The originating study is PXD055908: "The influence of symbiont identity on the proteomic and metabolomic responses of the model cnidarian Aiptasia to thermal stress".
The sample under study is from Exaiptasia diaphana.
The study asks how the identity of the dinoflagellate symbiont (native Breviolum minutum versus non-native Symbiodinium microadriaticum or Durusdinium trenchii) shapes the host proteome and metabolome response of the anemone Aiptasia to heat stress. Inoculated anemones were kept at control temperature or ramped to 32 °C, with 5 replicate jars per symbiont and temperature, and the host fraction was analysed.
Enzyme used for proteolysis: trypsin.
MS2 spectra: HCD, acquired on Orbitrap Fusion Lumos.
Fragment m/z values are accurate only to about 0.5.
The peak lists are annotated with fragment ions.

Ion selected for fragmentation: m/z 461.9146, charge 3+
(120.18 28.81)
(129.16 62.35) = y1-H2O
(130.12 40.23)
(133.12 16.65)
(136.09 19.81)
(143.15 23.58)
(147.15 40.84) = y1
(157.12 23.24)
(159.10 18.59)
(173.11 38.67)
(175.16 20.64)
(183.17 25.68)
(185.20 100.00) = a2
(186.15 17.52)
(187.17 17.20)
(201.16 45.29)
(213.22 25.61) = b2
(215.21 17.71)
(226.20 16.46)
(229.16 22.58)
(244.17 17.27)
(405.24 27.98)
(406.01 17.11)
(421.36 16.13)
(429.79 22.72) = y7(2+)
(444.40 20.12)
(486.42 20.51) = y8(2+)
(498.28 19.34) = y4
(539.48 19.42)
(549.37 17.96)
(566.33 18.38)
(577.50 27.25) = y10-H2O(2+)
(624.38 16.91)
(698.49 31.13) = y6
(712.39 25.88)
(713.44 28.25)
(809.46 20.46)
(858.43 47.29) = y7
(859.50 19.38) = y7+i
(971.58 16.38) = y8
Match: LVEALC[+57.0215]AEHTIK
Confidence in the match: near certain, 99%
Alternatives: nothing close
Modified residues: carbamidomethylation on C6
Calculated monoisotopic mass: 1382.7228 Da
Matched intensity: 40%
Species: Exaiptasia diaphana
Observed mass: 1382.722 Da